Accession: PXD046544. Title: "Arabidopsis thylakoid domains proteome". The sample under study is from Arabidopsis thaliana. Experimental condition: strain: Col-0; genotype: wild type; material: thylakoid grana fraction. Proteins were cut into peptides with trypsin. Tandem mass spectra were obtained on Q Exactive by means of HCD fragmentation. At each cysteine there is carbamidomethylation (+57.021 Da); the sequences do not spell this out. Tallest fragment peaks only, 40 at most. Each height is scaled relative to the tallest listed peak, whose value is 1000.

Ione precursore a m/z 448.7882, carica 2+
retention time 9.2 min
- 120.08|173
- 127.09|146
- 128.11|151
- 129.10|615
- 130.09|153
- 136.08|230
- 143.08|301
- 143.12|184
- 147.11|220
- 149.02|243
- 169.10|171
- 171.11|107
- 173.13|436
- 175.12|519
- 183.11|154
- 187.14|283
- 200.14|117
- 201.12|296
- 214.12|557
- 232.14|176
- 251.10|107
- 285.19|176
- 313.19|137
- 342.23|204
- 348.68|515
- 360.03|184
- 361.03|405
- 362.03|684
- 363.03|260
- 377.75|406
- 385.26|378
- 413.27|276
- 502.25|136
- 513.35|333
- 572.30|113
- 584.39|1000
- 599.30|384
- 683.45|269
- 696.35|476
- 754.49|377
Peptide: AAAVAKPLR (confident)
PTMs: none
Molecular formula: C40H73N13O10
Mass error: +1.7 ppm
Matched intensity: 41%
Backbone bonds with an ion: 7 of 8
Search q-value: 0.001
Residues the ladder does not order: P7-L8
Fragment assignments: y1 at 175.12; y3 at 385.26; y4 at 513.35; y5 at 584.39; y6 at 683.45; y6++ at 342.23; y7 at 754.49; y7++ at 377.75; y8++ at 413.27; b2 at 143.08; b3 at 214.12; b4 at 313.19; a4 at 285.19